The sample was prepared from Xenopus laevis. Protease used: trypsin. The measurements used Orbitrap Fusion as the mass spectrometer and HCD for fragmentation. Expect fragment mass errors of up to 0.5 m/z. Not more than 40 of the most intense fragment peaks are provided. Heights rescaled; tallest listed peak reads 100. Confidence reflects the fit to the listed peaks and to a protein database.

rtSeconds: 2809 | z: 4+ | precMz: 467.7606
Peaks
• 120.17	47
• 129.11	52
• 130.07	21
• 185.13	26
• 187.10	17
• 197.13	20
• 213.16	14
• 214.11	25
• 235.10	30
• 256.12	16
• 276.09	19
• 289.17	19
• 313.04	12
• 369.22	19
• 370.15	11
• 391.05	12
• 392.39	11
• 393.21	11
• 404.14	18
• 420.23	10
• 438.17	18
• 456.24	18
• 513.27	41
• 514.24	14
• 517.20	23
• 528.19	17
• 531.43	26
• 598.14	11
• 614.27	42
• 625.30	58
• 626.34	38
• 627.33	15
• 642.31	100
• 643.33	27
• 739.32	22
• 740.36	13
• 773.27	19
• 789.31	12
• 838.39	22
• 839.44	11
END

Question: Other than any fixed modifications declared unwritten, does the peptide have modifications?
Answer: No, none to report.

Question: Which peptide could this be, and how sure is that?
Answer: RVLSGEFQIVNPHLMK (0.99)

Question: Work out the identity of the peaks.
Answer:
120.17: imm. F
129.11: a1+
185.13: b3++
256.12: b2+
369.22: b3+
391.05: y3+
438.17: b4-H2O+
456.24: b4+
513.27: b5+
514.24: b5+ M+1
528.19: y4+
614.27: y10++
625.30: y5+
642.31: b6+
643.33: b6+ M+1
739.32: y6+
740.36: y6+ M+1
789.31: b7+
838.39: y7+
839.44: y7+ M+1

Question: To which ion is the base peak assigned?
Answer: Identity of m/z 642.31: b6+ - the first 6 residues (RVLSGE), charge 1+.